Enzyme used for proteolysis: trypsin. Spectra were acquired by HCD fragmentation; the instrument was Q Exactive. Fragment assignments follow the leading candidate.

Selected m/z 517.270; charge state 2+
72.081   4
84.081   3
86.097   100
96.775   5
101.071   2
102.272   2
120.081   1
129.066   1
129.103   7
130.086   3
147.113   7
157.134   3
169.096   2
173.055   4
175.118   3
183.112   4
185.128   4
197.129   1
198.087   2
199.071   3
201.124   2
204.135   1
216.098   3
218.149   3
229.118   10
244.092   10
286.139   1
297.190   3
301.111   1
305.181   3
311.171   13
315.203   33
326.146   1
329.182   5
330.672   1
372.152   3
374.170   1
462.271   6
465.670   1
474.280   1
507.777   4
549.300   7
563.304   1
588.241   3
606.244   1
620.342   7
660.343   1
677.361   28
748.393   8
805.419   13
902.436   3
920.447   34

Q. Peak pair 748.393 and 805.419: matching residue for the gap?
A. Difference 57.026, in line with glycine (G) (residue mass 57.021).

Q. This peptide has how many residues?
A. It contains 11 residues.

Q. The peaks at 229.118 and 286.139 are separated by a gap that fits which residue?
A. Delta = 57.021; match: glycine (G) (residue mass 57.021).

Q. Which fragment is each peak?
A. 147.113 y1 +K, 218.149 y2 +A, 315.203 y3 +P, 462.271 y4 +F, 549.300 y5 +S, 620.342 y6 +A, 677.361 y7 +G, 748.393 y8 +A, 805.419 y9 +G, 920.447 y10 +N[+0.9840], 229.118 b2 +LN[+0.9840], 286.139 b3 +G, 129.103 y1-H2O, 130.086 y1-NH3, 297.190 y3-H2O, 330.672 y7-NH3 2+, 902.436 y10-H2O, 201.124 a2, 101.071 internal-GA-CO, 129.066 internal-GA, 169.096 internal-PA, 173.055 internal-N[+0.9840]G, 198.087 internal-GAS-H2O, 216.098 internal-GAS, 244.092 internal-N[+0.9840]GA, 301.111 internal-N[+0.9840]GAG, 84.081 imm K-NH3, 86.097 imm L/I, 120.081 imm F

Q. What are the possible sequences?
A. LN[+0.9840]GAGASFPAK [confident]